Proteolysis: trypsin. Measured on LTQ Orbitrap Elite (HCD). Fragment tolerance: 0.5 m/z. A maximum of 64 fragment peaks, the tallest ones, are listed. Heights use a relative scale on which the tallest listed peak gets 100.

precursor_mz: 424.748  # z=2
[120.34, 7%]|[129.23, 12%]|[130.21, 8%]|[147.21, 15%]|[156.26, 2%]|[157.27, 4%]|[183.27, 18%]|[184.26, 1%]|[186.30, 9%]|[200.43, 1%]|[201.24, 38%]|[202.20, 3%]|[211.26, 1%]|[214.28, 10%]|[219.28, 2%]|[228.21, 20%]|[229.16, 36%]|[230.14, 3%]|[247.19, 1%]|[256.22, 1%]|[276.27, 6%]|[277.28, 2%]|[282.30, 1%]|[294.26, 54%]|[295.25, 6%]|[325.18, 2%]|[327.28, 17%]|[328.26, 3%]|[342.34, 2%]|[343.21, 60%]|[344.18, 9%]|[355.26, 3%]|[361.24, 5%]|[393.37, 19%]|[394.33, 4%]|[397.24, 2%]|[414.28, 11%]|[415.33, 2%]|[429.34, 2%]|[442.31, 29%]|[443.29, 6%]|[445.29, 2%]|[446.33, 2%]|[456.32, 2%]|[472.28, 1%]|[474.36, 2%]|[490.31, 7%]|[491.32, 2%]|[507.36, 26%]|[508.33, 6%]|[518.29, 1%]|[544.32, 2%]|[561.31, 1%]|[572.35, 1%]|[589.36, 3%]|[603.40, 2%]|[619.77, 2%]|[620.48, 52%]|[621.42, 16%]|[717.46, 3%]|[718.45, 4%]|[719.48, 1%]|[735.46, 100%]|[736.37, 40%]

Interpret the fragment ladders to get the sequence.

A neutral mass of 847.481 Da follows from the precursor at m/z 424.748 with charge 2+.

y series, C-terminal end first, starting from the mass of water plus a proton (19.018):
y1 147.21: +128.19 = K/Q
y2 294.26: +147.05 = F
y3 393.37: +99.11 = V
y4 507.36: +113.99 = N
y5 620.48: +113.12 = L/I
y6 735.46: +114.98 = D
Final y -> MH+: 113.03 = L/I

With a proton (1.007) as the starting point, the b ladder from the N-terminus reads:
b2 229.16: +228.15 = a gap that may be D + L/I, or E + V, or M + P, or N + N (this step gives no order)
b4 456.32: +227.16 = a gap that may be A + R, or K/Q + V, or L/I + N (this step gives no order)
From the last b ion to the whole peptide (MH+ - H2O): 374.16 = a gap of unknown composition

Peptide: IDINVFK | calculated mass: 847.480 Da. The ladders do not distinguish L from I or K from Q.

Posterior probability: 99%
Interpreted peaks: 129.23: y1-18; 147.21: y1; 201.24: a2; 229.16: b2; 276.27: y2-18; 294.26: y2; 393.37: y3; 394.33: y3 M+1; 456.32: b4; 490.31: y4-17; 491.32: y4-17 M+1; 507.36: y4; 508.33: y4 M+1; 620.48: y5; 621.42: y5 M+1; 717.46: y6-18; 718.45: y6-17; 719.48: y6-17 M+1; 735.46: y6; 736.37: y6 M+1